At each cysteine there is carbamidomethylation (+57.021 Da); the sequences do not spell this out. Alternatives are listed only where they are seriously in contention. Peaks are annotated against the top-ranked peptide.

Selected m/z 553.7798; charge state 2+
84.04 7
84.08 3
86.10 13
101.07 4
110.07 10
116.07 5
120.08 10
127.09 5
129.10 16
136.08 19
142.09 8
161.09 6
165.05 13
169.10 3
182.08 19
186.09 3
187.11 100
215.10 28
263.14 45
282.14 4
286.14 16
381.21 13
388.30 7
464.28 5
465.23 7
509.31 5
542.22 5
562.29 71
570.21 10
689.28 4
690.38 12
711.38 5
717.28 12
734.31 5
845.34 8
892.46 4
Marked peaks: immonium K-NH3 at 84.08 | immonium Y at 136.08 | y1 at 182.08 | a2 at 187.11 | b2 at 215.10 | y2-H2O at 263.14 | internal PPS at 282.14 | b3 at 286.14 | internal PPSV at 381.21 | y4 at 465.23 | y5 at 562.29 | y6 at 690.38 | y8 at 892.46
Sequence: DVAMKPPSVY, probability 0.99
Mods: none
Molecular formula: C50H79N11O15S
Monoisotopic mass: 1105.5478 Da
Mass error: -2.5 ppm
Bonds covered: 6 of 9
Cleavage: one end was not made by the enzyme

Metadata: The sample was prepared from Bos taurus. Sample conditions: strain: TBL20 (BL20 infected with Theileria annulata Hissar); material: extracellular vesicles from culture supernatant; treatment: Theileria annulata infection; time: 12 hours conditioning; medium: RPMI with 20% EV-depleted fetal calf serum; extract: ultracentrifugation EV pellet, tryptic digest. Proteolysis: trypsin. For these measurements the instrument was Q Exactive.